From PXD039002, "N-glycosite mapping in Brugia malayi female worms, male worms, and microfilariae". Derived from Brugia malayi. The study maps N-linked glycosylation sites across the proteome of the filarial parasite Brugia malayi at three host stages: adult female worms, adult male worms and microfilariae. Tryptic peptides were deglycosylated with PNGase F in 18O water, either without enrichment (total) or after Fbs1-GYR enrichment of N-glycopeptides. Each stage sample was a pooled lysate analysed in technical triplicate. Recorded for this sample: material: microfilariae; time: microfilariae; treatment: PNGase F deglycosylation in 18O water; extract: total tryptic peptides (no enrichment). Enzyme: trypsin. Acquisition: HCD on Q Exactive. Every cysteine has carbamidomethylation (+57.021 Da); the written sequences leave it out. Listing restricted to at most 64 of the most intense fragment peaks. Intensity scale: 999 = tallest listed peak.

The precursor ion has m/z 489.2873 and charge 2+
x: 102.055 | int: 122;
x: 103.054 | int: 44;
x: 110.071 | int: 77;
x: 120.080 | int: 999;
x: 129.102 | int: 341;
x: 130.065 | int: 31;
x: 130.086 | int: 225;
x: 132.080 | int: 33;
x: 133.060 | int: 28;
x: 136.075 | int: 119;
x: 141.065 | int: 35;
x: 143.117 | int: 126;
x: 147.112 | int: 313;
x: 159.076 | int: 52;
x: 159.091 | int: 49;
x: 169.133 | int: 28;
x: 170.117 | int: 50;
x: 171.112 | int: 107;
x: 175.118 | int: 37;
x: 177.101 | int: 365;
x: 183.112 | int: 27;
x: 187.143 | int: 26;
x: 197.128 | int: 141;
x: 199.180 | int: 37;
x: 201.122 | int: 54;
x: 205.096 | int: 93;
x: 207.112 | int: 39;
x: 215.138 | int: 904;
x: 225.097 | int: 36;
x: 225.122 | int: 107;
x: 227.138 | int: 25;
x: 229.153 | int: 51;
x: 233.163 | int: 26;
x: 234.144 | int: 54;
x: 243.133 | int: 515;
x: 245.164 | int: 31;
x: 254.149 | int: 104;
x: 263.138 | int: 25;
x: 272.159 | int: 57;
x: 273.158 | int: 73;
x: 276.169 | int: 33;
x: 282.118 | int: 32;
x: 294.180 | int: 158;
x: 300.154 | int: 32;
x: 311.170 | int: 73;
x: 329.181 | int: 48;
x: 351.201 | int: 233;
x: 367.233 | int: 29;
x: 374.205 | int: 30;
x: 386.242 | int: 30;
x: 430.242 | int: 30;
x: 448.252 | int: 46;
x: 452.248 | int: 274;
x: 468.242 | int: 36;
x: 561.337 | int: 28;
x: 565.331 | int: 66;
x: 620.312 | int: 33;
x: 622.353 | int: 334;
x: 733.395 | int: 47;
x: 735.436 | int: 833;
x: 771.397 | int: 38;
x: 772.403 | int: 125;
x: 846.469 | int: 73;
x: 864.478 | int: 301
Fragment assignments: y1 +K = 147.112, y2 +F = 294.180, y3 +G = 351.201, y4 +T = 452.248, y5 +L = 565.331, y6 +G = 622.353, y7 +L = 735.436, y8 +E = 864.478, b2 +IE = 243.133, y1-18 = 129.102, y1-17 = 130.086, y2-18 = 276.169, y8-18 = 846.469, b2-18 = 225.122, a2 = 215.138, internal TG-18 = 141.065, internal LG-28 = 143.117, internal TG = 159.076, internal LG = 171.112, internal GF-28 = 177.101, internal GF = 205.096, internal GLT-18 = 254.149, internal GLT = 272.159, internal ELG = 300.154, internal GLTG = 329.181, imm. E = 102.055, imm. F = 120.080
Peptide: IELGLTGFK, probability 99%
Calculated mass: 976.5593 Da
Bonds covered: 8 of 8
Order not shown by the fragments: none